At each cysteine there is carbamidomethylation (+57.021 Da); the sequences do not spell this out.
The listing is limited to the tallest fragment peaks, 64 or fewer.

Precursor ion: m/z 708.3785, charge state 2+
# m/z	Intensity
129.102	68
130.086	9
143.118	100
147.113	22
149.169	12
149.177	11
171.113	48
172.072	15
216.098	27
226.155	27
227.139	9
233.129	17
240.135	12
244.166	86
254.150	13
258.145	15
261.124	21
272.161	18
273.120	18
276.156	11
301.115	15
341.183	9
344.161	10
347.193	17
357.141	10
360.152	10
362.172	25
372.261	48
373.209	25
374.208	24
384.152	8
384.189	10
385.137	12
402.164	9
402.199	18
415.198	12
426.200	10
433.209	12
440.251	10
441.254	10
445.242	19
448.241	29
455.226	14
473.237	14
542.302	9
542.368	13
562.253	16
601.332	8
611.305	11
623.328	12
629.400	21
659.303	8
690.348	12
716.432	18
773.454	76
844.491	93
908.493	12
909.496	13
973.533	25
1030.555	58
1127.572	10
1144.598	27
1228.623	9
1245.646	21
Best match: GITNGEAGSSGIKPK - 0.99
Modifications: none | Formula: C59H102N18O22 | Mass error: +0.6 ppm | Protein: Autotransporter beta-domain protein (HMPREF0397_0697, D5RBW2) | Protein's organism: Fusobacterium nucleatum | Order taken from the database: G1-I2, G11-I12
Peak labels: y1-H2O = 129.102; y1-NH3 = 130.086; a2 = 143.118; y1 = 147.113; b2 = 171.113; internal-NG = 172.072; internal-TN = 216.098; y2-H2O = 226.155; y2-NH3 = 227.139; internal-SGI-H2O = 240.135; y2 = 244.166; b3-H2O = 254.150; internal-SGI = 258.145; b3 = 272.161; internal-TNG = 273.120; internal-NGE = 301.115; y3 = 372.261; internal-TNGE = 402.164; b5-NH3 = 426.200; y5 = 542.368; y13++ = 623.328; y6 = 629.400; y7 = 716.432; y8 = 773.454; y9 = 844.491; y10 = 973.533; y11 = 1030.555; y12-NH3 = 1127.572; y12 = 1144.598; y13-NH3 = 1228.623; y13 = 1245.646

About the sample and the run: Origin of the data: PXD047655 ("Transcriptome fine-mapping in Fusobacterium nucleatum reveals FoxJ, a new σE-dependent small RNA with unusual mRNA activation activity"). Sample organism: Fusobacterium nucleatum subsp. nucleatum ATCC 23726. Experimental condition: strain: ATCC 23726; material: cells; genome: NZ_CP028109.1. Proteins were digested with trypsin. How were the spectra acquired? On Orbitrap Fusion, using HCD.